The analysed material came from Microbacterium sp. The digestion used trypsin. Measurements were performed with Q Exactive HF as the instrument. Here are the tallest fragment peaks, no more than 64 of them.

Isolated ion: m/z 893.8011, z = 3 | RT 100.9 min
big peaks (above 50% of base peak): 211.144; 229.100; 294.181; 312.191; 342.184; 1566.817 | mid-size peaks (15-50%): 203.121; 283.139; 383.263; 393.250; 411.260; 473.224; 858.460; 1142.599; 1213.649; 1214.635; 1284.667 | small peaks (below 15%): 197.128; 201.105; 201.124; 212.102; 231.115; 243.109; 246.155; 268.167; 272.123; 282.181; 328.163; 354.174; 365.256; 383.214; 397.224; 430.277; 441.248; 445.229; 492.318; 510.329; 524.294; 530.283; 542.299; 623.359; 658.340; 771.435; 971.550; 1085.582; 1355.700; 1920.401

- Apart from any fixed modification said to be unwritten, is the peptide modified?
  Nope.

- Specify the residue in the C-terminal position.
  R, that is, arginine.

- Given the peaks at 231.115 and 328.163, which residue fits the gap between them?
  The gap amounts to 97.048; the matching residue is proline (P) at residue mass 97.053.

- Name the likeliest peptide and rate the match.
  VMPLTVPMLMPNAAAGNLSLQFHAR
ID confidence: 0.99

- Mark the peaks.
  a2 203.121
b2 231.115
internal AGN 243.109
y2 246.155
internal PNA 283.139
internal PLT-H2O 294.181
internal PLT 312.191
b3 328.163
internal MPL 342.184
internal PNAA 354.174
y3 383.214
internal PLTV 411.260
b4 441.248
internal PMLM 473.224
b5-H2O 524.294
y4 530.283
b5 542.299
b6-H2O 623.359
y5 658.340
y6 771.435
y7 858.460
y8 971.550
y9 1085.582
y10 1142.599
y11 1213.649
y12 1284.667
y13 1355.700
y15 1566.817